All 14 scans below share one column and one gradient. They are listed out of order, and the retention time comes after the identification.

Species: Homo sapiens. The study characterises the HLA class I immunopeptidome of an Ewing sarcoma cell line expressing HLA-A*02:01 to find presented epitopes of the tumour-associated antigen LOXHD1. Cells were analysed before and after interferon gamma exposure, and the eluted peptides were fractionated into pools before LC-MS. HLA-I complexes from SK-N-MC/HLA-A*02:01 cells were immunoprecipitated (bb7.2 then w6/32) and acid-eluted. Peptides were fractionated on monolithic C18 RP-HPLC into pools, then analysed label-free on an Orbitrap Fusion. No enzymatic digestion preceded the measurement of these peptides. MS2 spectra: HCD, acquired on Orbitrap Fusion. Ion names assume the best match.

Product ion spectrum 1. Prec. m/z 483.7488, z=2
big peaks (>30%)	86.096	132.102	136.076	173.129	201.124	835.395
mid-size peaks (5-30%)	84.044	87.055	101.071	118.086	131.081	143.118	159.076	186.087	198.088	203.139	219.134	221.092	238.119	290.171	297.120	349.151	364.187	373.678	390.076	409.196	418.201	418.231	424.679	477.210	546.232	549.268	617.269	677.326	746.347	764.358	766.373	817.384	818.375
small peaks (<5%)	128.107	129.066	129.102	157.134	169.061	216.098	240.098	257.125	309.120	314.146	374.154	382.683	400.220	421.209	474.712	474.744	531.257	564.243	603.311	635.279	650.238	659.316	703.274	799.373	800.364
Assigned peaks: {"84.044": "immonium Q-NH3", "86.096": "immonium L/I", "101.071": "immonium Q", "131.081": "internal-SA-CO", "132.102": "y1", "136.076": "immonium Y", "159.076": "internal-SA", "173.129": "a2", "186.087": "internal-GQ", "198.088": "internal-QS-H2O", "201.124": "b2", "203.139": "y2", "216.098": "internal-QS", "221.092": "internal-YG", "257.125": "internal-QQ", "290.171": "y3", "314.146": "internal-GQQ", "349.151": "internal-YGQ", "364.187": "b3", "400.220": "y4-H2O", "418.231": "y4", "421.209": "b4", "474.744": "precursor-H2O++", "477.210": "internal-YGQQ", "531.257": "b5-H2O", "549.268": "b5", "603.311": "y6", "659.316": "b6-H2O", "677.326": "b6", "746.347": "b7-H2O", "764.358": "b7", "766.373": "y7", "817.384": "b8-H2O", "818.375": "b8-NH3", "835.395": "b8"}
Rank 1: SLYGQQSAL, 99%
RT (min): 57.2

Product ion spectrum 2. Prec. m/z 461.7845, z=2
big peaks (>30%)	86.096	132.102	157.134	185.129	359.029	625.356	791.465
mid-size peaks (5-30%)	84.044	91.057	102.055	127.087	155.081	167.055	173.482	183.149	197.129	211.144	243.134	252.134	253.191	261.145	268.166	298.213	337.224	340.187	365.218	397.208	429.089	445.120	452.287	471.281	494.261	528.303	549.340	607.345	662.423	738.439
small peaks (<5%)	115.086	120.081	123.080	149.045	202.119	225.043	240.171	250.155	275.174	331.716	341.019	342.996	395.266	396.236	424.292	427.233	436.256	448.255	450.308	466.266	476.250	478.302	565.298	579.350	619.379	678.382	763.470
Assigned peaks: {"84.044": "immonium E-H2O", "86.096": "immonium L/I", "102.055": "immonium E", "127.087": "internal-PG-CO", "132.102": "y1", "155.081": "internal-PG", "157.134": "a2", "183.149": "internal-LP-CO", "185.129": "b2", "211.144": "internal-LP", "243.134": "y2-H2O", "252.134": "internal-PGP", "261.145": "y2", "268.166": "internal-LPG", "298.213": "b3", "340.187": "internal-PLE", "365.218": "internal-LPGP", "395.266": "b4", "397.208": "internal-GPLE", "424.292": "a5", "452.287": "b5", "471.281": "y4", "494.261": "internal-PGPLE", "528.303": "y5", "549.340": "b6", "607.345": "y6-H2O", "625.356": "y6", "662.423": "b7", "738.439": "y7", "763.470": "a8", "791.465": "b8"}
Rank 1: ALLPGPLEL, 99%
RT (min): 105.1

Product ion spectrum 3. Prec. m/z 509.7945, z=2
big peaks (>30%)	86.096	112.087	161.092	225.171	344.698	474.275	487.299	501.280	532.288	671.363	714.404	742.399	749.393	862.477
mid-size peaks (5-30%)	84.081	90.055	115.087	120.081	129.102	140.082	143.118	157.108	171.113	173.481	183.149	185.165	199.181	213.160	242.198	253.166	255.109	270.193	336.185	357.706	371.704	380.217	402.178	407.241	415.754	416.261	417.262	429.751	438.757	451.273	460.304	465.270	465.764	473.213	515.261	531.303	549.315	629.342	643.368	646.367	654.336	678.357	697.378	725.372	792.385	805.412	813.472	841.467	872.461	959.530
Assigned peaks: {"86.096": "immonium L/I", "90.055": "y1", "112.087": "immonium R-NH3", "120.081": "immonium F", "143.118": "internal-AV-CO", "161.092": "y2", "171.113": "internal-AV", "242.198": "a2", "253.166": "b2-NH3", "270.193": "b2", "336.185": "b5-NH3++", "344.698": "b5++", "371.704": "b6-NH3++", "380.217": "b6++", "417.262": "b3", "429.751": "b7++", "465.270": "b8++", "487.299": "y5", "501.280": "precursor-NH3++", "515.261": "b4-NH3", "532.288": "b4", "671.363": "b5-NH3", "742.399": "b6-NH3", "749.393": "y7", "841.467": "b7-NH3", "862.477": "y8"}
Rank 1: RIFDRAVAA, 99%
RT (min): 41.7

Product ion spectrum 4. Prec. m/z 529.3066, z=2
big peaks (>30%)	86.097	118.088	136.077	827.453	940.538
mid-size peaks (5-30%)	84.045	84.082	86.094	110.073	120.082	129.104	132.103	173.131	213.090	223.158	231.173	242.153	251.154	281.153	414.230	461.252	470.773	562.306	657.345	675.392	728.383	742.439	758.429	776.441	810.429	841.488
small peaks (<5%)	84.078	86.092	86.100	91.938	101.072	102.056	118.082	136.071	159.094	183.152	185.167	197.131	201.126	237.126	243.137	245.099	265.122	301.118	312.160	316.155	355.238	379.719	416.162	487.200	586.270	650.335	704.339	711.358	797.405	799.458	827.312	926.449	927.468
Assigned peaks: {"84.082": "immonium K-NH3", "86.097": "immonium L/I", "118.088": "y1", "159.094": "immonium W", "231.173": "y2", "301.118": "internal-NDA", "414.230": "b7++", "416.162": "internal-WND", "470.773": "b8++", "487.200": "internal-WNDA", "657.345": "b5", "711.358": "b6-NH3", "728.383": "b6", "799.458": "a7", "810.429": "b7-NH3", "827.453": "b7", "940.538": "b8"}
Rank 1: KLWNDAVIV, 99%
RT (min): 74.4

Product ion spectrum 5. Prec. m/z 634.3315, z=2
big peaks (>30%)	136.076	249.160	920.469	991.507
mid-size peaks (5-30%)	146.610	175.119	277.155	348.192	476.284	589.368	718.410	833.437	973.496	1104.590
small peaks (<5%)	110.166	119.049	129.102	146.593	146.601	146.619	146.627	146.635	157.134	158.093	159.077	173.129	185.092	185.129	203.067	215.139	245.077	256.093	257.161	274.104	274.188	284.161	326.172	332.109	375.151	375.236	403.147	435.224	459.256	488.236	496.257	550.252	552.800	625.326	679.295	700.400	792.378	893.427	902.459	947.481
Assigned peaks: {"136.076": "immonium Y", "157.134": "internal-LA-CO", "158.093": "y1-NH3", "159.077": "internal-AS", "175.119": "y1", "185.129": "internal-LA", "203.067": "internal-SD", "215.139": "internal-IT", "245.077": "internal-DE", "249.160": "a2", "256.093": "internal-ASD-H2O", "257.161": "y2-NH3", "274.104": "internal-ASD", "274.188": "y2", "277.155": "b2", "332.109": "internal-SDE", "348.192": "b3", "375.236": "y3", "403.147": "internal-ASDE", "435.224": "b4", "459.256": "y4-NH3", "476.284": "y4", "496.257": "y9++", "550.252": "b5", "552.800": "y10++", "589.368": "y5", "625.326": "precursor-H2O++", "679.295": "b6", "700.400": "y6-H2O", "718.410": "y6", "792.378": "b7", "833.437": "y7", "893.427": "b8", "902.459": "y8-H2O", "920.469": "y8", "973.496": "y9-H2O", "991.507": "y9", "1104.590": "y10"}
Rank 1: YLASDEITTVR, 99%
RT (min): 50.8

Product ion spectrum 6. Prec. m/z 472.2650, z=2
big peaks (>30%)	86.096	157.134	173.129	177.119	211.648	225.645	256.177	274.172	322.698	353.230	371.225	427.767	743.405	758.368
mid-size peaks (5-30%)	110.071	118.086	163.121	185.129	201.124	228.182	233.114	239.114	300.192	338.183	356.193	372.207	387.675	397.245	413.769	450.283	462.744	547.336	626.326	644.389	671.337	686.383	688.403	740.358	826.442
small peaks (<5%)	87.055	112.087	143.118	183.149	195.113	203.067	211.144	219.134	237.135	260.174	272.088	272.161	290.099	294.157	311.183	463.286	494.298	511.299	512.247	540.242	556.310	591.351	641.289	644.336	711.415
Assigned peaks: {"86.096": "immonium L/I", "112.087": "immonium R-NH3", "118.086": "y1", "173.129": "a2", "201.124": "b2", "233.114": "y2", "372.207": "y7++", "511.299": "b5", "686.383": "y6", "711.415": "b7", "743.405": "y7", "826.442": "b8"}
Rank 1: SLGPRVTDV, 98%
Further peaks fit a co-eluting peptide: RVPPPPPIA [z=2] - b2 256.177, y3 300.192, b3 353.230, y4 397.245, b4 450.283, y5 494.298, b5 547.336, y6 591.351, b6 644.389, y7 688.403
RT (min): 45.0

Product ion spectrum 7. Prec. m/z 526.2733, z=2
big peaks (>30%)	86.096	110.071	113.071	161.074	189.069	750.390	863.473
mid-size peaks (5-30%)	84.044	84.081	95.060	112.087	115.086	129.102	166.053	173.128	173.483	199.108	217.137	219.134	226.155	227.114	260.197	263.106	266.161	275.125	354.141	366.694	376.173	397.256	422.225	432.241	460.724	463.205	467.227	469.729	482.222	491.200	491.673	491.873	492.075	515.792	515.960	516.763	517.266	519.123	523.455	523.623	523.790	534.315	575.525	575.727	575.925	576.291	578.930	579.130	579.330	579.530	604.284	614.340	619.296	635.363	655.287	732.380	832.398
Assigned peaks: {"84.081": "immonium K-NH3", "86.096": "immonium L/I", "110.071": "immonium H", "161.074": "a2", "189.069": "b2", "260.197": "y2", "266.161": "internal-HK", "275.125": "internal-HH", "354.141": "internal-DTH", "366.694": "y6-H2O++", "376.173": "internal-THH", "397.256": "y3", "432.241": "y7++", "460.724": "b8++", "467.227": "internal-LDTH", "491.200": "internal-DTHH", "517.266": "precursor-H2O++", "534.315": "y4", "635.363": "y5", "655.287": "b6", "732.380": "y6-H2O", "750.390": "y6", "863.473": "y7"}
Rank 1: GMLDTHHKL, 99%
RT (min): 32.3

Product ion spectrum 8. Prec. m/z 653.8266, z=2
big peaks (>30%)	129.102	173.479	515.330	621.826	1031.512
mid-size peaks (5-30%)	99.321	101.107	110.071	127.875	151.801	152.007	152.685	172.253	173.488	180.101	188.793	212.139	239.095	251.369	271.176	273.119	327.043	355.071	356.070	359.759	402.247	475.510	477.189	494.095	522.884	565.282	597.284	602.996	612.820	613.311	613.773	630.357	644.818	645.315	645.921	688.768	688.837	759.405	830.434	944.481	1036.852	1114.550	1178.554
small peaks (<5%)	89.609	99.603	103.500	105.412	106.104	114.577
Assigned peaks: {"101.107": "a1", "212.139": "b2-CH4SO", "271.176": "y2-NH3", "273.119": "internal-SNA", "402.247": "y3", "515.330": "y4", "621.826": "precursor-CH4SO++", "630.357": "y5", "644.818": "precursor-H2O++", "645.315": "precursor-NH3++", "759.405": "y6", "830.434": "y7", "944.481": "y8", "1031.512": "y9", "1114.550": "y10-CH4SO", "1178.554": "y10"}
Rank 1: KM[Oxidation]SNAEDLNRL, 99%
RT (min): 30.7

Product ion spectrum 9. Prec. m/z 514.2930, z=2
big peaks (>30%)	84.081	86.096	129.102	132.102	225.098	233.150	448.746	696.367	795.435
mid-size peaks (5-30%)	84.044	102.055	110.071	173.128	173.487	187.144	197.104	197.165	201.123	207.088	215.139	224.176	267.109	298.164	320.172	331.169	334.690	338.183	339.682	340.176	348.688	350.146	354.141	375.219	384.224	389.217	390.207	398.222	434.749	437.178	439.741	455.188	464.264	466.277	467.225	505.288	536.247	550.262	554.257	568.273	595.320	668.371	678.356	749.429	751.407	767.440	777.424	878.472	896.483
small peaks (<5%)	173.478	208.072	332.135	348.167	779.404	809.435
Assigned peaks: {"84.044": "immonium E-H2O", "84.081": "immonium K-NH3", "86.096": "immonium L/I", "102.055": "immonium E", "110.071": "immonium H", "132.102": "y1", "173.128": "internal-LS-CO", "197.104": "internal-SH-CO", "201.123": "internal-LS", "207.088": "internal-SH-H2O", "215.139": "y2-H2O", "224.176": "b2-H2O", "225.098": "internal-SH", "233.150": "y2", "267.109": "internal-HE", "298.164": "b5++", "320.172": "internal-LSH-H2O", "338.183": "internal-LSH", "339.682": "b6-H2O++", "340.176": "b6-NH3++", "348.688": "b6++", "354.141": "internal-SHE", "389.217": "b7-H2O++", "398.222": "b7++", "439.741": "b8-H2O++", "448.746": "b8++", "455.188": "internal-SHET", "466.277": "b4", "467.225": "internal-LSHE", "505.288": "precursor-H2O++", "595.320": "b5", "668.371": "a6", "678.356": "b6-H2O", "696.367": "b6", "767.440": "a7", "777.424": "b7-H2O", "795.435": "b7", "878.472": "b8-H2O", "896.483": "b8"}
Rank 1: KLSHETVTI, 99%
RT (min): 34.6

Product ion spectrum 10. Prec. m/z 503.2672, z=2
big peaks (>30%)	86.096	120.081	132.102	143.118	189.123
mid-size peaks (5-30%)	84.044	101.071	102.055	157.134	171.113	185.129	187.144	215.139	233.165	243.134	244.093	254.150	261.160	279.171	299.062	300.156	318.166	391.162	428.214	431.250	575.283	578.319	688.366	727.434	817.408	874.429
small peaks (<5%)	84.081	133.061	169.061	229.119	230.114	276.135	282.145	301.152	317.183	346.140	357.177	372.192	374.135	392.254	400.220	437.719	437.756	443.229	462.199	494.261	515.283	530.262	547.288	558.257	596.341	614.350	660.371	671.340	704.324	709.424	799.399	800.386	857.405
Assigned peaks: {"84.044": "immonium E-H2O", "86.096": "immonium L/I", "101.071": "immonium Q", "102.055": "immonium E", "120.081": "immonium F", "132.102": "y1", "157.134": "a2", "171.113": "y2-H2O", "185.129": "b2", "189.123": "y2", "229.119": "internal-LD", "233.165": "internal-FL-CO", "243.134": "internal-LE", "244.093": "internal-DQ", "261.160": "internal-FL", "276.135": "internal-QF", "282.145": "b3-H2O", "300.156": "b3", "318.166": "y3", "357.177": "internal-LDQ", "391.162": "internal-DQF", "400.220": "a4", "428.214": "b4", "431.250": "y4", "494.261": "precursor-H2O++", "547.288": "a5", "558.257": "b5-NH3", "575.283": "b5", "578.319": "y5", "660.371": "a6", "671.340": "b6-NH3", "688.366": "b6", "799.399": "b7-H2O", "800.386": "b7-NH3", "817.408": "b7", "857.405": "b8-NH3", "874.429": "b8"}
Rank 1: ALDQFLEGI, 99%
Further peaks fit a co-eluting peptide: TITQAVIFI [z=2] - b2 215.139, y2 279.171, y3 392.254, b5 515.283, b6 614.350, b7 727.434
RT (min): 103.4

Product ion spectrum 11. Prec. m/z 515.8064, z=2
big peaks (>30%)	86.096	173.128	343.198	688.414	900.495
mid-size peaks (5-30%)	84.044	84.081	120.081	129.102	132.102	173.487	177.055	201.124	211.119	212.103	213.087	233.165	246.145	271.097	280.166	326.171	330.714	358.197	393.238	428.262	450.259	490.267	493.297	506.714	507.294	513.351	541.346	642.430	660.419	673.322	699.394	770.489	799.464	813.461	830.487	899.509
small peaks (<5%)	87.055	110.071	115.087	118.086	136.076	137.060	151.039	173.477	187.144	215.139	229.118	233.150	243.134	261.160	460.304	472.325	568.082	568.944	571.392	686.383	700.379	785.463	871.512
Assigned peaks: {"86.096": "immonium L/I", "87.055": "immonium N", "120.081": "immonium F", "132.102": "y1", "173.128": "a2", "201.124": "b2", "212.103": "internal-PN", "229.118": "y2-NH3", "233.165": "internal-LF-CO", "246.145": "y2", "261.160": "internal-LF", "326.171": "y3-NH3", "343.198": "y3", "393.238": "b7++", "428.262": "b4", "450.259": "b8++", "490.267": "y4", "507.294": "precursor-NH3++", "513.351": "a5", "541.346": "b5", "660.419": "a6", "688.414": "b6", "785.463": "b7", "813.461": "y7-NH3", "830.487": "y7", "871.512": "a8", "899.509": "b8"}
Rank 1: SLARLFPNL, 99%
RT (min): 84.3

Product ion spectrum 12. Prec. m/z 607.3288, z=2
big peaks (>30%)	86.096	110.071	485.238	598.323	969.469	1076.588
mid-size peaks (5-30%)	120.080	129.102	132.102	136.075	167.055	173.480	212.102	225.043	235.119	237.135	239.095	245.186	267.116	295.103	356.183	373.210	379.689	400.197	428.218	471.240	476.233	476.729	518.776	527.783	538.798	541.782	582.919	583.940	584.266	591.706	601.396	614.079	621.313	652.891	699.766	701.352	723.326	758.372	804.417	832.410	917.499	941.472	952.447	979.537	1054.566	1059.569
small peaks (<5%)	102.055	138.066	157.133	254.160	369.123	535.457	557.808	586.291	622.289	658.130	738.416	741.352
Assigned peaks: {"86.096": "immonium L/I", "110.071": "immonium H", "120.080": "immonium F", "132.102": "y1", "136.075": "immonium Y", "212.102": "internal-PN", "235.119": "b2", "245.186": "y2", "254.160": "internal-PR", "373.210": "b3-H2O", "379.689": "b6++", "428.218": "b7++", "476.233": "b8-H2O++", "476.729": "b8-NH3++", "485.238": "b8++", "538.798": "y9++", "541.782": "b9++", "598.323": "precursor-H2O++", "621.313": "internal-PRYFG", "701.352": "b5", "741.352": "b6-NH3", "758.372": "b6", "941.472": "a8", "952.447": "b8-NH3", "969.469": "b8", "979.537": "y8", "1059.569": "y9-NH3", "1076.588": "y9"}
Rank 1: HPRYFGPNLL, 99%
RT (min): 64.0

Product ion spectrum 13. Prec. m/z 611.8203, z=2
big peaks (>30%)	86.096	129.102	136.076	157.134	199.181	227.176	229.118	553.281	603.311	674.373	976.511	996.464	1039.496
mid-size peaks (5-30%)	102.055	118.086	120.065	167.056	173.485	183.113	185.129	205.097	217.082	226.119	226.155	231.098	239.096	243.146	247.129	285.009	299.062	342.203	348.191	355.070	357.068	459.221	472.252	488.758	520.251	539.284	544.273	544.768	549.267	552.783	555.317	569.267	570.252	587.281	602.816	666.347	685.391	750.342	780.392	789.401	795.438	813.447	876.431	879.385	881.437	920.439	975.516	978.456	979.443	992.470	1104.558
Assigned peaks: {"86.096": "immonium L/I", "102.055": "immonium E", "118.086": "y1", "136.076": "immonium Y", "199.181": "a2", "217.082": "internal-DT", "227.176": "b2", "229.118": "y2-H2O", "243.146": "internal-NK", "247.129": "y2", "342.203": "b3", "459.221": "internal-DTNK", "472.252": "internal-TNKQ", "488.758": "b8++", "539.284": "b5-H2O", "544.273": "b9-H2O++", "544.768": "b9-NH3++", "549.267": "internal-KQYE", "553.281": "b9++", "602.816": "precursor-H2O++", "603.311": "precursor-NH3++", "666.347": "y5", "685.391": "b6", "780.392": "y6", "795.438": "b7-H2O", "813.447": "b7", "881.437": "y7", "976.511": "b8", "978.456": "y8-H2O", "979.443": "y8-NH3", "996.464": "y8"}
Rank 1: LLDTNKQYEV, 99%
RT (min): 48.8

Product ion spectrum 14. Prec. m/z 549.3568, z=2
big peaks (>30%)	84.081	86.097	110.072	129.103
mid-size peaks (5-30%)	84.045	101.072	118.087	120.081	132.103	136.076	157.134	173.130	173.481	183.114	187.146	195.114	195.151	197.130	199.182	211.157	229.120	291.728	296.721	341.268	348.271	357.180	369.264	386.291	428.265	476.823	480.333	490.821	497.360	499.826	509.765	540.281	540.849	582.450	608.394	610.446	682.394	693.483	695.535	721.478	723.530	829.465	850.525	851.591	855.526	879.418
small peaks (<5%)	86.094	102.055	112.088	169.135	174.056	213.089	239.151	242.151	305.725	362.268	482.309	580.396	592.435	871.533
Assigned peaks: {"84.045": "immonium E-H2O", "84.081": "immonium K-NH3", "86.097": "immonium L/I", "101.072": "immonium Q", "102.055": "immonium E", "112.088": "immonium R-NH3", "118.087": "y1", "229.120": "y2-H2O", "239.151": "b2-NH3", "296.721": "b5-H2O++", "305.725": "b5++", "341.268": "a3", "357.180": "y3-H2O", "362.268": "b6++", "369.264": "b3", "480.333": "b4-NH3", "482.309": "b8-NH3++", "490.821": "b8++", "497.360": "b4", "540.849": "precursor-NH3++", "582.450": "a5", "592.435": "b5-H2O", "610.446": "b5", "695.535": "a6", "723.530": "b6", "851.591": "b7"}
Rank 1: RVLKILQEV, 99%
RT (min): 65.2